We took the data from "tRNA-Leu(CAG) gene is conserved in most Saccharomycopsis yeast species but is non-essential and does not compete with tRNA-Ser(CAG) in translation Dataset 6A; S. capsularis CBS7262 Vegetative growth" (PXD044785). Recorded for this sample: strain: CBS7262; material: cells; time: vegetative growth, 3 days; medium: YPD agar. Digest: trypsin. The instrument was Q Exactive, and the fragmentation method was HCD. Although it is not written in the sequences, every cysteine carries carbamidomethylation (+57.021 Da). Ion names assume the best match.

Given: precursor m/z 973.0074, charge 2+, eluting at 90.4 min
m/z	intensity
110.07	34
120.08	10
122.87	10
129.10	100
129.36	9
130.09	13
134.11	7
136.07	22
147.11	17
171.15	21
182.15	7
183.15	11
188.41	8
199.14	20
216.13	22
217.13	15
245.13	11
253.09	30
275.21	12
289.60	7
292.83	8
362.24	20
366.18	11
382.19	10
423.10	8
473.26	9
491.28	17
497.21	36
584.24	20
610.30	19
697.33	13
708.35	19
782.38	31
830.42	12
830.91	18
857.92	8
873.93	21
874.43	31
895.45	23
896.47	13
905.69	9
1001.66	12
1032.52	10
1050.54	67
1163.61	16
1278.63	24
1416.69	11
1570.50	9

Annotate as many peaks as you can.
[(147.11, "y1 +K"), (275.21, "y2 +K"), (362.24, "y3 +S"), (491.28, "y4 +E"), (1050.54, "y9"), (1163.61, "y10 +I"), (1278.63, "y11 +D"), (708.35, "y12²⁺ +H"), (830.42, "y14²⁺ +PF"), (873.93, "y15²⁺ +S"), (199.14, "b2 +VV"), (782.38, "b7"), (895.45, "b8 +I"), (129.10, "y1-H2O"), (130.09, "y1-NH3"), (473.26, "y4-H2O"), (1032.52, "y9-H2O"), (171.15, "a2"), (216.13, "int(SK)"), (217.13, "int(PF-CO)"), (245.13, "int(PF)"), (253.09, "int(HD)"), (382.19, "int(PFH)"), (497.21, "int(PFHD)"), (610.30, "int(PFHDI)"), (110.07, "imm H"), (120.08, "imm F"), (136.07, "imm Y"), (874.43, "y15²⁺ M+1")]

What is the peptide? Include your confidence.
#1 VVSPFHDIPLYADESKK (0.99)

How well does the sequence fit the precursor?
We calculate m/z 973.0069, so the error is +0.5 ppm.

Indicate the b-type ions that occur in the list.
b2, b7 and b8.

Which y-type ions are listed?
y1, y2, y3, y4, y9, y10, y11, y12, y14 and y15.

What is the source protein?
Inorganic pyrophosphatase (DASC09_063420, A0AAV5QVN7, Saccharomycopsis crataegensis), residues 26 to 42.